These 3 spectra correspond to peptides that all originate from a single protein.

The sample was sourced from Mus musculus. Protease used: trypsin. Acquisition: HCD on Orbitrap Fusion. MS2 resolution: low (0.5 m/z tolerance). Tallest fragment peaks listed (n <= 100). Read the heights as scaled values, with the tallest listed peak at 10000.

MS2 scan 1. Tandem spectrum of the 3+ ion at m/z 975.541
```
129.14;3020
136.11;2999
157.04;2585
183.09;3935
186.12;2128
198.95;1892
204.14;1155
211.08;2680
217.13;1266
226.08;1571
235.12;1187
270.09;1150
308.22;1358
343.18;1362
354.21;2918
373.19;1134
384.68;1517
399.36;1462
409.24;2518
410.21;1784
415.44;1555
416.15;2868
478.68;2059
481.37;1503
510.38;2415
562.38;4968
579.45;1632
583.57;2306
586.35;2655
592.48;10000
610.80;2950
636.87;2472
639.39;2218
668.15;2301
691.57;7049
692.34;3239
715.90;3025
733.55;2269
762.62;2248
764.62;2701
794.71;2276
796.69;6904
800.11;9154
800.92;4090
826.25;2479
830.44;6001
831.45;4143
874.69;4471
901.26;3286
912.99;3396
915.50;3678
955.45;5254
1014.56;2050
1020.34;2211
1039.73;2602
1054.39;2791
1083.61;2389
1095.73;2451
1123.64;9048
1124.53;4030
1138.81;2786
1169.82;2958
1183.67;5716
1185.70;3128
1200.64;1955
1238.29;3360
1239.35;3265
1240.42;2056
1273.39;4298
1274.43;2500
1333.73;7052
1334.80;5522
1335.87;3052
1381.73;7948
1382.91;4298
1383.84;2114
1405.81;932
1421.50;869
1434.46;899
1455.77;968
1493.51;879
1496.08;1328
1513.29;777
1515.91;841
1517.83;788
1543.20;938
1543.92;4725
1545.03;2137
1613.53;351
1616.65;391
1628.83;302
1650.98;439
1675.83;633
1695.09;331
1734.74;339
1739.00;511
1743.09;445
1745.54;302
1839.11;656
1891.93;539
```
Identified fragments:
| m/z | ion |
|---|---|
| 409.24 | y3+ +PHR |
| 733.55 | y7+ |
| 830.44 | y8+ +P |
| 1183.67 | y11+ +PQQ |
| 592.48 | y11++ |
| 1381.73 | y13+ +PT |
| 691.57 | y13++ |
| 796.69 | y15++ +PL |
| 901.26 | y17++ +PL |
| 270.09 | b2+ +RL |
| 955.45 | b9+ |
| 1123.64 | b11+ +PA |
| 562.38 | b11++ |
| 610.80 | b12++ +P |
| 1333.73 | b13+ +L |
| 715.90 | b14++ +P |
| 1543.92 | b15+ +L |
| 1839.11 | b18+ +PTP |
| 1169.82 | y23-H2O++ |
| 639.39 | b6-NH3+ |
| 129.14 | a1+ |
| 157.04 | y1-H2O+ or y2++ |
| 1200.64 | b24-NH3++ or b24-H2O++ |
| 831.45 | y8+ isotope |
| 1124.53 | b11+ isotope |
| 1334.80 | b13+ isotope |
| 1382.91 | y13+ isotope |
| 1545.03 | b15+ isotope |
Putative peptide: RLLEGSLGEPAPLPLPTPQQPPAGVPHR
ID confidence: firm, 99%
Could also be: none close

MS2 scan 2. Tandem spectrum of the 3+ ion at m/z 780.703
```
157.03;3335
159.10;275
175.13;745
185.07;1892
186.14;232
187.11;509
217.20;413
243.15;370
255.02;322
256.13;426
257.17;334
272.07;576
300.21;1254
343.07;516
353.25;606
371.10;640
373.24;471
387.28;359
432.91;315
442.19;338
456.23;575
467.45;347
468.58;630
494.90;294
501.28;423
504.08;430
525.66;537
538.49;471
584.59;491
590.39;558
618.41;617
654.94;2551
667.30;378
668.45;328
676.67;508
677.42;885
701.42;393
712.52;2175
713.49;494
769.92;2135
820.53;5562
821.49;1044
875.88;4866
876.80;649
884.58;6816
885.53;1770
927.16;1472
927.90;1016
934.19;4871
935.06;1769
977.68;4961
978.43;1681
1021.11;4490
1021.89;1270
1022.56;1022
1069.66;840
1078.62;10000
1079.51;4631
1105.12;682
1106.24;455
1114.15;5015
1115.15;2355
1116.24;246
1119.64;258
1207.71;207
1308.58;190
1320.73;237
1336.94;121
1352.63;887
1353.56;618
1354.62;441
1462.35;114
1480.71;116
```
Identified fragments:
| m/z | ion |
|---|---|
| 175.13 | y1+ +R |
| 432.91 | y7++ |
| 1308.58 | y11+ |
| 654.94 | y11++ |
| 712.52 | y12++ +D |
| 769.92 | y13++ +D |
| 820.53 | y14++ +T |
| 884.58 | y15++ +Q |
| 934.19 | y16++ +V |
| 977.68 | y17++ +S |
| 1021.11 | y18++ +S |
| 1078.62 | y19++ +D |
| 1114.15 | y20++ +A |
| 185.07 | b2+ +IA |
| 300.21 | b3+ +D |
| 387.28 | b4+ +S |
| 701.42 | b7+ +SVQ |
| 927.16 | b17++ |
| 1069.66 | y19-H2O++ |
| 1105.12 | y20-H2O++ |
| 456.23 | b5-H2O+ |
| 272.07 | a3+ |
| 157.03 | a2+ or y1-H2O+ |
Putative peptide: IADSSVQTDDEEGEGRYLVTR
ID confidence: firm, 99%
Could also be: none close

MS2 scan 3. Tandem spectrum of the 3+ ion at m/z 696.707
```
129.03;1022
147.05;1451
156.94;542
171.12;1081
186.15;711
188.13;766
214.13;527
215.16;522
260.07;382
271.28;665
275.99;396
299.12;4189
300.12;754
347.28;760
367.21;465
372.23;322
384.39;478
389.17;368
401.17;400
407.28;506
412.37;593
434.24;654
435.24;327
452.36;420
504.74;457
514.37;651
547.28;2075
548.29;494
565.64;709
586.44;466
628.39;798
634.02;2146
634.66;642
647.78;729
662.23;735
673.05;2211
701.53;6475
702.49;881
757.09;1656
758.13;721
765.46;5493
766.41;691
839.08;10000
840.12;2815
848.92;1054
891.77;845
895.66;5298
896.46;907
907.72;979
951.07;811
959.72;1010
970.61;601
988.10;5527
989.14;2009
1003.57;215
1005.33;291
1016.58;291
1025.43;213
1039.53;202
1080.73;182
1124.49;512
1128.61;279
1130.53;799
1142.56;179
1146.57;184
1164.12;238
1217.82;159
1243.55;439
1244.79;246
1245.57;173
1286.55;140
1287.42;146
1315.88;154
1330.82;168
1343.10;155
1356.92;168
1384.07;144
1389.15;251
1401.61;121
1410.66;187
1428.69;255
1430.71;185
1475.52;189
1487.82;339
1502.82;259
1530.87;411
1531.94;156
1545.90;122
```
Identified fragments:
| m/z | ion |
|---|---|
| 147.05 | y1+ +K |
| 260.07 | y2+ +L |
| 347.28 | y3+ +S |
| 434.24 | y4+ +S |
| 547.28 | y5+ +L |
| 662.23 | y6+ +D |
| 673.05 | y13++ |
| 1401.61 | y14+ +G |
| 701.53 | y14++ |
| 765.46 | y15++ +Q |
| 839.08 | y16++ +F |
| 895.66 | y17++ +L |
| 959.72 | y18++ +Q |
| 988.10 | y19++ +G |
| 171.12 | b2+ +LG |
| 299.12 | b3+ +Q |
| 412.37 | b4+ +L |
| 129.03 | y1-H2O+ |
| 634.02 | y18-H2O+++ |
| 548.29 | y5+ isotope |
Putative peptide: LGQLFQGPGRDSAVDLSSLK
ID confidence: firm, 99%
Could also be: none close

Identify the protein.
Protein bassoon (Bsn, O88737).